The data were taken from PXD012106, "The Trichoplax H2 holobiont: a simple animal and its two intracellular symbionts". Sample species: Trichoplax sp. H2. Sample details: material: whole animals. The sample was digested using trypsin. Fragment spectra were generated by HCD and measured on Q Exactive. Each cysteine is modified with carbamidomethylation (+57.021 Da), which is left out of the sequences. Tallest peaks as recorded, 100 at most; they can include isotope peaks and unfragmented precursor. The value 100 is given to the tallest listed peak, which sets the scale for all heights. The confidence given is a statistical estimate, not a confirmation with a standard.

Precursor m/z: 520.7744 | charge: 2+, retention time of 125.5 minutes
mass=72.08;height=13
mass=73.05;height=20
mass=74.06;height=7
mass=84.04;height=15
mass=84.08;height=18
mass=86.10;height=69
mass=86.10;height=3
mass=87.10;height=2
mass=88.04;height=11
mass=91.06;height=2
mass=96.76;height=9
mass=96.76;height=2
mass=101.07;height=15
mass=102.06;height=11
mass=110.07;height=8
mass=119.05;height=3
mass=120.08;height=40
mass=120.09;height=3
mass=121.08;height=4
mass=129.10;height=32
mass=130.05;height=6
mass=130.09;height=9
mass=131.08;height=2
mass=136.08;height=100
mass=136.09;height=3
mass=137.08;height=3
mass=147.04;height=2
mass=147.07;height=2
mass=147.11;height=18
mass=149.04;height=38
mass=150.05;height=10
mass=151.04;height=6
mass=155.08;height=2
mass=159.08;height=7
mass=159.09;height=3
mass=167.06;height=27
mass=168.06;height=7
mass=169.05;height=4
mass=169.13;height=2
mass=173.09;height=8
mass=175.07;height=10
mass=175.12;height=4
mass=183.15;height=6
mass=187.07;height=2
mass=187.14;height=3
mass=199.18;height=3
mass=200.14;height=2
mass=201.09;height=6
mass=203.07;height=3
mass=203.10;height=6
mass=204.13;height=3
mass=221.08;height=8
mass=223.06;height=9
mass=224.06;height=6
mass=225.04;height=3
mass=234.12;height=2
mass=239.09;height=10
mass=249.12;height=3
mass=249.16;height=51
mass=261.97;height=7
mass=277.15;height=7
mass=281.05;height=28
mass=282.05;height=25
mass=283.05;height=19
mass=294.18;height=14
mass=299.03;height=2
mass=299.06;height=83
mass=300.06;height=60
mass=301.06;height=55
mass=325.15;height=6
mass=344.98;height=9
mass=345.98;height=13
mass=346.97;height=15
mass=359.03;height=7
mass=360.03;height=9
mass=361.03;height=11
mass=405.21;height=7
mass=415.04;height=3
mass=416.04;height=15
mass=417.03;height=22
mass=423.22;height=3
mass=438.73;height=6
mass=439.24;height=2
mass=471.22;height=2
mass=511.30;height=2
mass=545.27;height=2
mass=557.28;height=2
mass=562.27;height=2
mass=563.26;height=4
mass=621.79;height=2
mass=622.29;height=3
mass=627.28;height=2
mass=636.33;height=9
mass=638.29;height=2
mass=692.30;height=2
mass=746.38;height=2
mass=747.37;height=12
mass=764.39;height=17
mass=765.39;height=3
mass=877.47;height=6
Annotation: 147.11 = y1+ +K; 294.18 = y2+ +F; 423.22 = y3+ +E; 636.33 = y5+ +NV; 764.39 = y6+ +Q; 877.47 = y7+ +L; 277.15 = b2+ +YL; 405.21 = b3+ +Q; 747.37 = b6+ +NVE; 129.10 = y1-H2O+; 130.09 = y1-NH3+; 746.38 = y6-H2O+; 249.16 = a2+; 471.22 = int(QNVE); 72.08 = immonium V; 84.04 = immonium E-H2O; 84.08 = immonium K-NH3; 86.10 = immonium L/I; 101.07 = immonium Q; 102.06 = immonium E; 120.08 = immonium F; 136.08 = immonium Y; 87.10 = immonium L/I isotope; 121.08 = immonium F isotope; 137.08 = immonium Y isotope; 765.39 = y6+ isotope
Top hit: YLQNVEFK (0.99)
Error: +0.4 ppm
Matched intensity: 40%
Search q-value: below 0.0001
From protein: Methyltransferase domain-containing protein (TRIADDRAFT_61334, B3SAP7)
Neutral mass: 1039.534 Da